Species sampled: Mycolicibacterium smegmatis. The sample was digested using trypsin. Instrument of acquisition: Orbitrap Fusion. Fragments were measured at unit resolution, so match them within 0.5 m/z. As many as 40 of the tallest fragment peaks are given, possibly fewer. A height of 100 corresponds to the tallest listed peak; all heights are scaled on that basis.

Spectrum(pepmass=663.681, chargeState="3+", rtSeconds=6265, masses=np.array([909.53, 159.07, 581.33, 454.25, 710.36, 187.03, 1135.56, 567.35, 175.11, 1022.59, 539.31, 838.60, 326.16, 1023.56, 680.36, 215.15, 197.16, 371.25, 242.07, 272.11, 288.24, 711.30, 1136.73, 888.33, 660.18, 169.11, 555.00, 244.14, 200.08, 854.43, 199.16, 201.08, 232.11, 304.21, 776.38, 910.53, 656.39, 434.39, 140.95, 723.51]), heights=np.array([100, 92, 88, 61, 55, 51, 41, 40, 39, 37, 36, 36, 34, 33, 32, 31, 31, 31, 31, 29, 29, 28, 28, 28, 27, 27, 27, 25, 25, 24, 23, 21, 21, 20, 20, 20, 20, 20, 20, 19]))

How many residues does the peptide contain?
Length: 18 residues.

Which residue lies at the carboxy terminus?
Arginine, i.e. R.

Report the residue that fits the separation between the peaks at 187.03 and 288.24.
Taking the difference yields 101.21, in agreement with threonine (T), residue mass 101.05.

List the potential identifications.
DATPVEQIIIAQEFTTGR
Estimated confidence: 0.99
Other possibilities: n/a

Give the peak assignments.
y8 (909.53) | a2 (159.07) | y5 (581.33) | y6 (710.36) | b2 (187.03) | y10 (1135.56) | b11-H2O^2 (567.35) | y1 (175.11) | y9 (1022.59) | y7 (838.60) | b3 (288.24) | y6 iso1 (711.30) | y10 iso1 (1136.73) | b2-H2O (169.11) | b8 (854.43) | y2 (232.11) | y8 iso1 (910.53) | y4 (434.39)

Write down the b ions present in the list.
b2, b3 and b8.

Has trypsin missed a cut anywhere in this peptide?
The peptide contains none.

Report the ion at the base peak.
m/z 909.53 is identified as y8, representing the last 8 residues (AQEFTTGR), charge 1+.